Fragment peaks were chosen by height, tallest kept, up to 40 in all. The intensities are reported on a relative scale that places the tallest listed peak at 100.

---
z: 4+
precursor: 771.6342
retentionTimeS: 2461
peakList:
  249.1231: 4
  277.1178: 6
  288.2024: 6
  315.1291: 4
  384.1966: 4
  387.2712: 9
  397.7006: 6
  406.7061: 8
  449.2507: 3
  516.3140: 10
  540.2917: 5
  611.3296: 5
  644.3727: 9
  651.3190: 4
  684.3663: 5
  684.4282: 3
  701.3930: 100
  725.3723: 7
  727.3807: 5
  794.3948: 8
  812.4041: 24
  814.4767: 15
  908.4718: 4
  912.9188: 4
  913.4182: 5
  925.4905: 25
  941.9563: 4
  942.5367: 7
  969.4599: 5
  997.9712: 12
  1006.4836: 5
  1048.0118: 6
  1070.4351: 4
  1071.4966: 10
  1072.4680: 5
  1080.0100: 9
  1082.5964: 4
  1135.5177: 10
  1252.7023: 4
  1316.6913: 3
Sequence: KGPAWANSLFEDNAEHGLGM[Oxidation]QIGQEVLR (prob. 99%)
Mods: oxidation on M20; Chemical formula: C134H207N39O43S; Calculated mass: 3082.4931 Da; Precursor mass error: +4.7 ppm; Matched intensity: 93%; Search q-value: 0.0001; Protein match: Pyruvate:ferredoxin oxidoreductase (nifJ, C7GD83); Position in protein: 866-893; Species: Roseburia intestinalis; Observed mass: 3082.508 Da; Stretches of unproven order: K1-W5, D12-E15, L27-R28
Peak identities: {"y2": 288.20, "y3": 387.27, "y4": 516.31, "y5": 644.37, "y6": 701.39, "y7": 814.48, "y8": 942.54, "y12": 1316.69, "y13++": 727.38, "y17++": 941.96, "y18++": 1006.48, "y19++": 1080.01, "b5": 540.29, "b6": 611.33, "b7": 725.37, "b8": 812.40, "b8++": 406.71, "b9": 925.49, "b17++": 912.92, "b18++": 969.46, "b19++": 997.97, "b20++": 1071.50, "b21++": 1135.52, "y6-NH3": 684.37, "y10-CH4SO": 1082.60, "y12-CH4SO": 1252.70, "y19-CH4SO++": 1048.01, "b8-H2O": 794.39, "b8-H2O++": 397.70, "internal FE-CO": 249.12, "internal FE": 277.12, "internal NAE": 315.13, "b17++ isotope": 913.42}

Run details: The sample material stems from Roseburia intestinalis L1-82. Conditions of this sample: strain: L1-82; genome: PRJNA30005; medium: YCFA with 0.5% glucose; time: mid-exponential phase. Protease used: trypsin. MS2 spectra: HCD, acquired on Q Exactive.